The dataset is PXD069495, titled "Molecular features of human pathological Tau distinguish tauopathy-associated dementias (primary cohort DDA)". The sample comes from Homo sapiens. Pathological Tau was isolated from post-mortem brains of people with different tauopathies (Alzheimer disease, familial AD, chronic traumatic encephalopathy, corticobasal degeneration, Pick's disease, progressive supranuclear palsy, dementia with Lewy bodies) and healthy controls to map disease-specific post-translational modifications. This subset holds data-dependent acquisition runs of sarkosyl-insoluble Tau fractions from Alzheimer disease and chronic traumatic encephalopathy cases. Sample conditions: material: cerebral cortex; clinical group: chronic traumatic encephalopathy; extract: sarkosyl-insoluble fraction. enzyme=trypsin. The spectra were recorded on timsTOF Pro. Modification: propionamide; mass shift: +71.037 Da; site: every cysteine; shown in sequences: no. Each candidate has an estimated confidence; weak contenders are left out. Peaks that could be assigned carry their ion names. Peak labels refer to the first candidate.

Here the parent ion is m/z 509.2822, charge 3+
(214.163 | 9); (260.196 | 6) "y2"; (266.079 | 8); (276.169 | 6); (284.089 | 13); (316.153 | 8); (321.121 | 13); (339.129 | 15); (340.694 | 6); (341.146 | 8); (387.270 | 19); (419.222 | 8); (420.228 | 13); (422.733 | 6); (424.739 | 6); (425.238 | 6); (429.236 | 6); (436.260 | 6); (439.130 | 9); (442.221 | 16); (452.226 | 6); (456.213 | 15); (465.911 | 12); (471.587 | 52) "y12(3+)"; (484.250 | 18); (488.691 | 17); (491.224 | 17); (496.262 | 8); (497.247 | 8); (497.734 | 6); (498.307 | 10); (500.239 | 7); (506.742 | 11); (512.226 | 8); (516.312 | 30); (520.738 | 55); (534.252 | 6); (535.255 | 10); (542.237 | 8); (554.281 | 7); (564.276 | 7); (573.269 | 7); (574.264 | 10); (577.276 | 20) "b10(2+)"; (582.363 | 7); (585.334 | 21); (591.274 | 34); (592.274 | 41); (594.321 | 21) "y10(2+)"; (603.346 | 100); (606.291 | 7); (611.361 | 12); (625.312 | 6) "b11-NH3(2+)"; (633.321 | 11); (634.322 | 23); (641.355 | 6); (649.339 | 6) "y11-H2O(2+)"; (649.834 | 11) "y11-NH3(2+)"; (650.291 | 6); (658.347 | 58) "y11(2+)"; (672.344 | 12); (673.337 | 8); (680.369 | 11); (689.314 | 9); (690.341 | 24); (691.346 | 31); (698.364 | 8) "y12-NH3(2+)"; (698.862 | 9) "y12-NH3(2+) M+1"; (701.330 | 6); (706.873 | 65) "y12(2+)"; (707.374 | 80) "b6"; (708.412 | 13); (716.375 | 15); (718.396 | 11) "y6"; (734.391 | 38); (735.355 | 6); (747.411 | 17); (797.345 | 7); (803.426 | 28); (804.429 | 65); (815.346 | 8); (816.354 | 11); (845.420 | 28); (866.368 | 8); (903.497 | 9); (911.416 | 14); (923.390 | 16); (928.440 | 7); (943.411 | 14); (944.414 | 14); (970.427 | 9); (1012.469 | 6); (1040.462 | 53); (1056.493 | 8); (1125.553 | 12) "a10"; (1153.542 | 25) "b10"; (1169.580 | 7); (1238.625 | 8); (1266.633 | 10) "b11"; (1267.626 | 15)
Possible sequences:
- IPQDRPTSEELLK: 98%
Formula: C66H112N18O23; Theoretical neutral mass: 1524.8148 Da; Error: +6.5 ppm; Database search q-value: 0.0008; Taxon: Homo sapiens